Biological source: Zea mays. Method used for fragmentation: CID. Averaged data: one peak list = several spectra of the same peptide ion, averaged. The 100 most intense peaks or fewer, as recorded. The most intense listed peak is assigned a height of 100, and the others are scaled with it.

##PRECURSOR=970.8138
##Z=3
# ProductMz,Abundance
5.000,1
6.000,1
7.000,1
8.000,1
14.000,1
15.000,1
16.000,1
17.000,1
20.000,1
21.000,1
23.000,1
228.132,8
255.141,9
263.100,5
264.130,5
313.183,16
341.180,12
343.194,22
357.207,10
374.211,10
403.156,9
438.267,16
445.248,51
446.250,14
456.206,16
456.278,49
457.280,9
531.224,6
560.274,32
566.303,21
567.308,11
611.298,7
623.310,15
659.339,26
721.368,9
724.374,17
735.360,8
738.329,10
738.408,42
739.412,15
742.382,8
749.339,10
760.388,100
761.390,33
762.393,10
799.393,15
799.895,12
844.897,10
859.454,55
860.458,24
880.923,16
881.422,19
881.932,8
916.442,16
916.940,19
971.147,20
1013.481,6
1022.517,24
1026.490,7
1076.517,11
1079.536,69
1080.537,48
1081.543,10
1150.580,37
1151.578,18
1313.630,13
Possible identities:
1. VDKLPGQPSGVDFEQYAGYVTVDAAAGR | 99%
Mods: none | Bond coverage: 14 of 27 | Stretches of unproven order: V1-K3, P5-Q7, P8-E14, A25-R28
Assigned peaks: int DF (263.100), int PSGV (341.180), b3 (343.194), int DKL (357.207), y4 (374.211), b4-H2O (438.267), y5 (445.248), y5 M+1 (446.250), int PSGVD (456.206), b4 (456.278), b4 M+1 (457.280), y6 (560.274), y7 (659.339), b14++ (735.360), b7 (738.408), b7 M+1 (739.412), y8-H2O (742.382), y8 (760.388), y8 M+1 (761.390), y8 M+2 (762.393), b15++ (799.393), b15++ M+1 (799.895), y9 (859.454), y9 M+1 (860.458), b16++ (880.923), b16++ M+1 (881.422), b16++ M+2 (881.932), b17++ (916.442), b17++ M+1 (916.940), y10 (1022.517), b19++ (1026.490), y11 (1079.536), y11 M+1 (1080.537), y11 M+2 (1081.543), y12 (1150.580), y12 M+1 (1151.578), y13 (1313.630)